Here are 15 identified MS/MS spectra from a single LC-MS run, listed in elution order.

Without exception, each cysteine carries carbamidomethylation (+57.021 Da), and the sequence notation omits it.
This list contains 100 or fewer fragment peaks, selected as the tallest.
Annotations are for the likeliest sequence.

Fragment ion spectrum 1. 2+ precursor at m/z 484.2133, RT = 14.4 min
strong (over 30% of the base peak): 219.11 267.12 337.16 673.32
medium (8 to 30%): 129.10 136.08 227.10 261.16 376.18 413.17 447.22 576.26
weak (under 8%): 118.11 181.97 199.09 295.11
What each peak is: 261.16 y2 +NK, 376.18 y3 +D, 447.22 y4 +A, 576.26 y5 +E, 673.32 y6 +P, 337.16 y6++, 295.11 b2 +YM, 129.10 y1-H2O, 267.12 a2, 227.10 int PE, 413.17 int PEAD, 136.08 imm(Y)
Plausible peptides:
1. YMPEADNK (99%)
Theoretical neutral mass: 966.4117 Da
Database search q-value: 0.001

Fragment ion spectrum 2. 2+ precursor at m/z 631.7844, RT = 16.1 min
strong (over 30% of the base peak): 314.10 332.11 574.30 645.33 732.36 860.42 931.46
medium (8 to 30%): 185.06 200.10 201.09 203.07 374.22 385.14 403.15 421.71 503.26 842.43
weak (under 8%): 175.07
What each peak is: 374.22 y3 +QAR, 503.26 y4 +E, 574.30 y5 +A, 645.33 y6 +A, 732.36 y7 +S, 860.42 y8 +Q, 931.46 y9 +A, 203.07 b2 +DS, 332.11 b3 +E, 403.15 b4 +A, 842.43 y8-H2O, 421.71 y8-H2O++, 185.06 b2-H2O, 314.10 b3-H2O, 385.14 b4-H2O, 175.07 a2, 200.10 int AQ, 201.09 int EA
Plausible peptides:
1. DSEAQSAAEQAR (99%)
Theoretical neutral mass: 1261.5535 Da
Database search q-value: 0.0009

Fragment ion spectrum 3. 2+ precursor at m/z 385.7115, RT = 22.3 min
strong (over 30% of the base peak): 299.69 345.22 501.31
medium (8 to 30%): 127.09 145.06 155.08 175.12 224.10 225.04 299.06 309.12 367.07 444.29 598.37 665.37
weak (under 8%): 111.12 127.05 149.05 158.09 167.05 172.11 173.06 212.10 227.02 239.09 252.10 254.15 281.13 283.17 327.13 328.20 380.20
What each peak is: 175.12 y1 +R, 345.22 y3 +GL, 444.29 y4 +V, 501.31 y5 +G, 598.37 y6 +P, 299.69 y6++, 328.20 y7++ +G, 173.06 b2 +DG, 327.13 b4 +PG, 158.09 y1-NH3, 252.10 b3-H2O, 309.12 b4-H2O, 145.06 a2, 127.09 int GP-CO, 155.08 int GP, 212.10 int GPG, 254.15 int PGV
Plausible peptides:
1. DGPGVGLR (99%)
Theoretical neutral mass: 769.4083 Da
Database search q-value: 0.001

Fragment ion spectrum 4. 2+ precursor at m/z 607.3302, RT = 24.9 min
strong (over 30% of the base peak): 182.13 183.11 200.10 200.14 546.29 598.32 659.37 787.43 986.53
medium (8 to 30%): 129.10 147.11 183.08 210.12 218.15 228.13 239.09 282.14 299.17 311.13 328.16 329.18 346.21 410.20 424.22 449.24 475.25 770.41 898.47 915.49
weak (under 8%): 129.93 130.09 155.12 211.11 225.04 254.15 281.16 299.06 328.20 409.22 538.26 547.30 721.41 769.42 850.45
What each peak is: 147.11 y1 +K, 218.15 y2 +A, 346.21 y3 +Q, 475.25 y4 +E, 546.29 y5 +A, 659.37 y6 +L, 787.43 y7 +Q, 915.49 y8 +Q, 986.53 y9 +A, 228.13 b2 +QV, 299.17 b3 +A, 129.10 y1-H2O, 130.09 y1-NH3, 328.20 y3-H2O, 329.18 y3-NH3, 769.42 y7-H2O, 770.41 y7-NH3, 898.47 y8-NH3, 449.24 y8-H2O++, 210.12 b2-H2O, 211.11 b2-NH3, 281.16 b3-H2O, 282.14 b3-NH3, 409.22 b4-H2O, 410.20 b4-NH3, 538.26 b5-NH3, 721.41 b7-H2O, 850.45 b8-H2O, 200.14 a2, 598.32 precursor-H2O++, 200.10 int AQ, 328.16 int AQQ
Plausible peptides:
1. QVAQQLAEQAK (99%)
Theoretical neutral mass: 1212.6463 Da
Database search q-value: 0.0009

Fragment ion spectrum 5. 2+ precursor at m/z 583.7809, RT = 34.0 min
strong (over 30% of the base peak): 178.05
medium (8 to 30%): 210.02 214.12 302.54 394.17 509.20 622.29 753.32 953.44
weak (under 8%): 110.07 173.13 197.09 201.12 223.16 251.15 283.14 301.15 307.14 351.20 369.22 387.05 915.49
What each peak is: 307.14 y2 +CK, 394.17 y3 +S, 509.20 y4 +D, 622.29 y5 +L, 753.32 y6 +M, 953.44 y8 +SI, 214.12 b2 +VN, 301.15 b3 +S, 197.09 b2-NH3, 283.14 b3-H2O
Plausible peptides:
1. VNSIMLDSCK (99%)
Theoretical neutral mass: 1165.5471 Da
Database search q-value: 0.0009

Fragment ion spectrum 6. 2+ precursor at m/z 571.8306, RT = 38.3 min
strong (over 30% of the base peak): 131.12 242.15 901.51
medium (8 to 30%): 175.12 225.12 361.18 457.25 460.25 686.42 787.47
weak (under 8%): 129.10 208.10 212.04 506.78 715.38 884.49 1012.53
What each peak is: 175.12 y1 +R, 361.18 y3 +GE, 460.25 y4 +V, 686.42 y6 +IL, 787.47 y7 +T, 901.51 y8 +N, 242.15 b2 +LQ, 884.49 y8-NH3, 1012.53 y9-NH3, 225.12 b2-NH3
Plausible peptides:
1. LQNTILVGER (99%)
Theoretical neutral mass: 1141.6455 Da
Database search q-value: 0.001

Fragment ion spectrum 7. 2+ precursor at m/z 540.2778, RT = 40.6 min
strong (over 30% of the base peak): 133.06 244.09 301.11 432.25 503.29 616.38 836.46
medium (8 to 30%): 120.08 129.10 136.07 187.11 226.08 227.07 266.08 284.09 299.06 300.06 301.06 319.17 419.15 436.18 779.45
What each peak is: 319.17 y3 +SGR, 432.25 y4 +I, 503.29 y5 +A, 616.38 y6 +L, 779.45 y7 +Y, 836.46 y8 +G, 244.09 b2 +DQ, 301.11 b3 +G, 226.08 b2-H2O, 227.07 b2-NH3, 284.09 b3-NH3, 136.07 imm(Y)
Plausible peptides:
1. DQGYLAISGR (99%)
Theoretical neutral mass: 1078.5407 Da
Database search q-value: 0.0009

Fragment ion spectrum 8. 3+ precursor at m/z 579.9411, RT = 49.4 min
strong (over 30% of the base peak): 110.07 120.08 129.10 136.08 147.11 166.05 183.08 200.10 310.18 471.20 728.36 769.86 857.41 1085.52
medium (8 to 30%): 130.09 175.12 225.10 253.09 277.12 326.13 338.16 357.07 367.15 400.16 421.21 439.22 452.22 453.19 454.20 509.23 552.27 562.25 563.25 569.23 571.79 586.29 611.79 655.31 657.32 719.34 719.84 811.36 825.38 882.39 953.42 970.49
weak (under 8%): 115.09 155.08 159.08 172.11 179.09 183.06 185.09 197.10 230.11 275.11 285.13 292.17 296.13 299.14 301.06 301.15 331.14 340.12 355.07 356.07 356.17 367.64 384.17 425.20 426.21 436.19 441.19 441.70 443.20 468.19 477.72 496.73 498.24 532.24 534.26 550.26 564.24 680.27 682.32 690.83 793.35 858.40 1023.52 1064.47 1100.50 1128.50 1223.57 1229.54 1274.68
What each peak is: 147.11 y1 +K, 310.18 y2 +Y, 439.22 y3 +E, 586.29 y4 +F, 657.32 y5 +A, 728.36 y6 +A, 857.41 y7 +E, 970.49 y8 +L, 1085.52 y9 +D, 611.79 y10++ +H, 655.31 y11++ +S, 690.83 y12++ +A, 719.34 y13++ +G, 769.86 y14++ +T, 200.10 b2 +AQ, 301.15 b3 +T, 129.10 y1-H2O, 130.09 y1-NH3, 292.17 y2-H2O, 421.21 y3-H2O, 285.13 y4-NH3++, 356.17 y6-NH3++, 534.26 y9-H2O++, 682.32 y12-NH3++, 825.38 y15-NH3++, 183.08 b2-NH3, 496.73 b10-H2O++, 1064.47 b11-NH3, 532.24 b11-H2O++, 172.11 a2, 159.08 int TG, 197.10 int SH-CO, 225.10 int SH, 230.11 int QT, 253.09 int HD, 277.12 int FE, 296.13 int ASH, 110.07 imm(H), 120.08 imm(F), 136.08 imm(Y), 719.84 y13++ 13C
Plausible peptides:
1. AQTGASHDLEAAFEYK (99%)
Theoretical neutral mass: 1736.8006 Da
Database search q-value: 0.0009

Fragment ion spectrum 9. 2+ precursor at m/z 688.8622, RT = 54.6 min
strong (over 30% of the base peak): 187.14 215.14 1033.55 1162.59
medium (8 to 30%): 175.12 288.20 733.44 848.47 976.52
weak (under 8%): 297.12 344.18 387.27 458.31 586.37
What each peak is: 175.12 y1 +R, 288.20 y2 +I, 387.27 y3 +V, 458.31 y4 +A, 586.37 y5 +Q, 733.44 y6 +F, 848.47 y7 +D, 976.52 y8 +Q, 1033.55 y9 +G, 1162.59 y10 +E, 215.14 b2 +TL, 344.18 b3 +E, 187.14 a2
Plausible peptides:
1. TLEGQDFQAVIR (99%)
Theoretical neutral mass: 1375.7096 Da
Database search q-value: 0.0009

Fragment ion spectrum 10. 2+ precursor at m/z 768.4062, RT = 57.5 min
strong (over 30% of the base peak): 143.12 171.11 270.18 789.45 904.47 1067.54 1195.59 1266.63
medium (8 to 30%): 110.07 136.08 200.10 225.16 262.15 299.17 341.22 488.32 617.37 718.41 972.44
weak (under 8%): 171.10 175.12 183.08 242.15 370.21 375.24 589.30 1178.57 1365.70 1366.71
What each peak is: 175.12 y1 +R, 262.15 y2 +S, 375.24 y3 +I, 488.32 y4 +L, 617.37 y5 +E, 718.41 y6 +T, 789.45 y7 +A, 904.47 y8 +D, 1067.54 y9 +Y, 1195.59 y10 +Q, 1266.63 y11 +A, 1365.70 y12 +V, 171.11 b2 +AV, 270.18 b3 +V, 341.22 b4 +A, 1178.57 y10-NH3, 589.30 y10-H2O++, 143.12 a2, 200.10 int AQ, 299.17 int VAQ, 136.08 imm(Y), 1366.71 y12 13C
Plausible peptides:
1. AVVAQYDATELISR (99%)
Theoretical neutral mass: 1534.7991 Da
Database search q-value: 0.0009

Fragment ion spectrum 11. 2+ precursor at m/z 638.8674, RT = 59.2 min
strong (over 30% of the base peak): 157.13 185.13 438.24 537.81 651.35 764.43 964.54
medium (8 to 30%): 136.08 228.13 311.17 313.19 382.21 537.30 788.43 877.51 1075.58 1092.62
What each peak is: 438.24 y4, 537.30 y5 +V, 651.35 y6 +N, 764.43 y7 +L, 877.51 y8 +I, 964.54 y9 +S, 1092.62 y10 +Q, 185.13 b2 +AL, 313.19 b3 +Q, 1075.58 y10-NH3, 537.81 y10-H2O++, 382.21 b4-H2O, 157.13 a2, 228.13 int LN, 136.08 imm(Y)
Plausible peptides:
1. ALQSILNVGYAK (99%)
Theoretical neutral mass: 1275.7187 Da
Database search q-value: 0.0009

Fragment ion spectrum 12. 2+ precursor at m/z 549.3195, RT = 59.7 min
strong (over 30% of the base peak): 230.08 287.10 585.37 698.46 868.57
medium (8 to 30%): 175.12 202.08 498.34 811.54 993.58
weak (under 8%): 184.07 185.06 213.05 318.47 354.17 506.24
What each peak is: 175.12 y1 +R, 498.34 y4 +PII, 585.37 y5 +S, 698.46 y6 +L, 811.54 y7 +L, 868.57 y8 +G, 230.08 b2 +ND, 287.10 b3 +G, 213.05 b2-NH3, 202.08 a2
Plausible peptides:
1. NDGLLSPIIR (99%)
Theoretical neutral mass: 1096.6241 Da
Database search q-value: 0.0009

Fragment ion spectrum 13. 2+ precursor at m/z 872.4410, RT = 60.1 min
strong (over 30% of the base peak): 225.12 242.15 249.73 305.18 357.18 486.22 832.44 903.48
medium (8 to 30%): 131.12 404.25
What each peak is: 305.18 y3 +ASK, 404.25 y4 +V, 832.44 y8, 903.48 y9 +A, 242.15 b2 +IQ, 357.18 b3 +D, 486.22 b4 +E, 225.12 b2-NH3
Plausible peptides:
1. IQDEVQQALADEVASK (90%)
Theoretical neutral mass: 1742.8687 Da
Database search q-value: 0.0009

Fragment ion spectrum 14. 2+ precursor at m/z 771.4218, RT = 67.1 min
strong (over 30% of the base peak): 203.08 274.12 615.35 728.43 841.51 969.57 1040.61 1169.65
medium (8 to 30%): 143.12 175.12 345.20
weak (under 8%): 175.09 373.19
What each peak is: 175.12 y1 +R, 615.35 y5, 728.43 y6 +L, 841.51 y7 +L, 969.57 y8 +Q, 1040.61 y9 +A, 1169.65 y10 +E, 203.08 b2 +MA, 274.12 b3 +A, 373.19 b4 +V, 175.09 a2, 345.20 a4
Plausible peptides:
1. MAAVEAQLLPETLR (99%)
Theoretical neutral mass: 1540.8283 Da
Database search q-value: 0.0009

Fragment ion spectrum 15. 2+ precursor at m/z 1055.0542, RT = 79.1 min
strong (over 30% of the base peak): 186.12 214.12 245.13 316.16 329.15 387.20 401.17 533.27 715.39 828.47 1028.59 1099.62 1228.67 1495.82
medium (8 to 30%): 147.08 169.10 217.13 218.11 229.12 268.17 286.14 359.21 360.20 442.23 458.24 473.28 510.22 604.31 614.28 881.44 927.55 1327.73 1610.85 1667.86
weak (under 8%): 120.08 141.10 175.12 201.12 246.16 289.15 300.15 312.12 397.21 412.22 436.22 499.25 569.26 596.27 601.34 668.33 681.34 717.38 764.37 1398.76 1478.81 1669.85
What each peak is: 175.12 y1 +R, 246.16 y2 +A, 360.20 y3 +N, 473.28 y4 +L, 601.34 y5 +Q, 715.39 y6 +N, 828.47 y7 +I, 927.55 y8 +V, 1028.59 y9 +T, 1099.62 y10 +A, 1228.67 y11 +E, 1327.73 y12 +V, 1398.76 y13 +A, 1495.82 y14 +P, 1610.85 y15 +D, 1667.86 y16 +G, 214.12 b2 +NV, 329.15 b3 +D, 442.23 b4 +L, 499.25 b5 +G, 614.28 b6 +D, 881.44 b9 +PAV, 1478.81 y14-NH3, 312.12 b3-NH3, 596.27 b6-H2O, 764.37 b8-H2O, 186.12 a2, 141.10 int PA-CO, 169.10 int PA, 201.12 int TV, 229.12 int DL, 268.17 int PAV, 286.14 int DLG, 397.21 int PAVE, 401.17 int DLGD
Plausible peptides:
1. NVDLGDPAVEATVINQLNAR (99%)
Theoretical neutral mass: 2108.0862 Da
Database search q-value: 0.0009

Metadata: Virions purified by sucrose gradient, lysed in 0.5% SDS at 65°C, TCA precipitated, reduced with DTT, alkylated with iodoacetamide, trypsin digested; nanoLC-MS/MS on EASY-nLC 1200 with Q Exactive Plus, Mascot search. Sample conditions: organism: Medusavirus; material: purified virus particles; extract: whole virion proteins, tryptic digest; genome: AP018495. Proteolytic enzyme: trypsin. Spectra were acquired on Q Exactive Plus.